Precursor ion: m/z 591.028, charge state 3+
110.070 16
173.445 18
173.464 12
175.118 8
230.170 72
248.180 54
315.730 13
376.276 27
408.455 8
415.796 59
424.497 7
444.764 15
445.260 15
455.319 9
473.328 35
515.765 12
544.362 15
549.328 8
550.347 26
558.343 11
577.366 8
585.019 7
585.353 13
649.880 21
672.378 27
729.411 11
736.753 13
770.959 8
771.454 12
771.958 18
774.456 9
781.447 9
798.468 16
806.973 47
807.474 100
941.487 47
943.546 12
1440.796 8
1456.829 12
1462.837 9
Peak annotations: {"y1+": 376.276, "y2+": 473.328, "y3++": 415.796, "y6++": 550.347, "b3+": 445.260, "b4+": 558.343, "b8+": 941.487, "b9++": 649.880, "y2-H2O+": 455.319, "precursor-H2O+++": 585.019, "precursor-NH3+++": 585.353, "cleaved tag": 230.170}
Call: [TMT6plex]-GGTINPGDK[TMT6plex]PK[TMT6plex] (almost certain, 99%)
PTMs: a TMT 6/10/11-plex tag on the N-terminus, a TMT 6/10/11-plex tag on K9 and a TMT 6/10/11-plex tag on K11; Theoretical neutral mass: 1770.0608 Da; Share of listed intensity explained: 40%; Bonds covered: 6 of 10; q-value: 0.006; Observed mass: 1770.062 Da

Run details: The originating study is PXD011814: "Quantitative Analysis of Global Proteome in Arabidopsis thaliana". The analysed material came from Arabidopsis thaliana. Conditions of this sample: material: seedling. Protease: trypsin. For these measurements the instrument was Q Exactive and fragmentation was done by HCD.